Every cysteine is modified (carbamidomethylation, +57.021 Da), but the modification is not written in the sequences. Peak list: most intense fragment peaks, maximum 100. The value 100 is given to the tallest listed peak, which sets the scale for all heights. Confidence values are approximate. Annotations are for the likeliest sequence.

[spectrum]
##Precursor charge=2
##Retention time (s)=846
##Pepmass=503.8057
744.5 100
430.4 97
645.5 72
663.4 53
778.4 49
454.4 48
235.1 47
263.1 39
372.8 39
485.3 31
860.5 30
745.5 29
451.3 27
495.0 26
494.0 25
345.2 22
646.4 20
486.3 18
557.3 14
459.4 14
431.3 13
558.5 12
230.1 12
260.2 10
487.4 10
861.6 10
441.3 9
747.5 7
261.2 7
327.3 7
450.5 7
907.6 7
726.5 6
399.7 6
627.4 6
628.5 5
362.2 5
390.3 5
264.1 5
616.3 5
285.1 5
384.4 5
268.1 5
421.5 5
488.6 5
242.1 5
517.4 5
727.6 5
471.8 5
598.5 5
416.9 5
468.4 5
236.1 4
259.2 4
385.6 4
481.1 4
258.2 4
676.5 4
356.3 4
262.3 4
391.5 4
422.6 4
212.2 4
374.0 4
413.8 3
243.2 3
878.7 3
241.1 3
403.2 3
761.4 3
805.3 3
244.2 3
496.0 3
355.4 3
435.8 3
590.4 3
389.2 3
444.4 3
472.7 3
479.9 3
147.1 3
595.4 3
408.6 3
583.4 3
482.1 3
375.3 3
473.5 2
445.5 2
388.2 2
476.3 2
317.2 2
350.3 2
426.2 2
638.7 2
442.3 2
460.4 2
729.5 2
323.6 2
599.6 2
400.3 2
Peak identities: y1 (147.1), y2 (260.2), y6 (645.5), y7 (744.5), y7^2 (372.8), y8 (907.6), y8^2 (454.4), b2 (263.1), b3 (362.2), b6 (676.5), b7 (747.5), b8 (860.5), y6-18 (627.4), y7-18 (726.5), b3-17 (345.2), b7-18 (729.5), a2 (235.1), parent-18^2 (495.0), y6 13C (646.4), y7 13C (745.5), b8 13C (861.6)
Proposed sequence: VYVSARALK - almost certain
PTMs: none; Precursor mass error: -0.3 ppm; Share of listed intensity explained: 46%; Bonds covered: 6 of 8; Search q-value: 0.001; Source protein: Large ribosomal subunit protein bL28 (rpmB, P37807); Protein positions: 47-55; Species: Bacillus subtilis; Precursor neutral mass: 1005.597 Da

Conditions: The sample derives from Bacillus subtilis subsp. subtilis str. 168. The sample: strain: 168 trp+; material: cells (intracellular proteins); extract: Lys-C digest; method: LTQ Orbitrap Elite, CID. Fragmentation = CID. Low-resolution MS/MS; allow 0.5 m/z on fragment masses.